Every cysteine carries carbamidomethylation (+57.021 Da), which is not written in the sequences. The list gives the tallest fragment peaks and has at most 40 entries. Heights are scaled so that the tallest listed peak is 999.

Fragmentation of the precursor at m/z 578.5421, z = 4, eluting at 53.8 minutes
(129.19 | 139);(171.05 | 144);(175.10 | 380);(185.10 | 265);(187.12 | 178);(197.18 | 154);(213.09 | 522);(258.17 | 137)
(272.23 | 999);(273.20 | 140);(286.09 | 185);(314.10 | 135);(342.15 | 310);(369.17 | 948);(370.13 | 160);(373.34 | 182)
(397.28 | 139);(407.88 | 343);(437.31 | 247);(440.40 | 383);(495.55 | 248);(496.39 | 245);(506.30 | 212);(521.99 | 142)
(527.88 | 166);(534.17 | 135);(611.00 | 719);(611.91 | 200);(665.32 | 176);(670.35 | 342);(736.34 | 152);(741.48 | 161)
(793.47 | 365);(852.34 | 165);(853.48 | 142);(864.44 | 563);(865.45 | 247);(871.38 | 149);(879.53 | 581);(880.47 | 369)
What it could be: {"ELHTAIAGAVGAPDEPEFHPPR": "confident"}
Calculated mass: 2310.1393 Da; Precursor mass error: +0.0 ppm; Intensity explained: 56%; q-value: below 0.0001; Protein: UDP-glucose 4-epimerase (MSMEG_6142, A0R5C5); Protein positions: 250-271; Species: Mycolicibacterium smegmatis; Residues the ladder does not order: E1-I6, V10-E15, P16-F18
Assigned peaks: 175.10 (y1), 185.10 (y3(2+)), 272.23 (y2), 369.17 (y3), 370.13 (y3 isotope), 397.28 (b8(2+)), 440.40 (y7(2+)), 506.30 (y4), 534.17 (b5-H2O), 611.00 (y18(3+) or y10(2+)), 665.32 (b6), 736.34 (b7), 793.47 (b8), 864.44 (b9), 865.45 (b9 isotope), 879.53 (y7)

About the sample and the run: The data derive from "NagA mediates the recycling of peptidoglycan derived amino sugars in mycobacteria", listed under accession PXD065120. organism=Mycolicibacterium smegmatis. Conditions of this sample: material: whole cells; medium: Middlebrook 7H9; time: mid-exponential phase (OD600 0.8); genotype: nagA deletion mutant. Protease: trypsin. Spectra from Orbitrap Fusion. Fragments were measured at unit resolution, so match them within 0.5 m/z.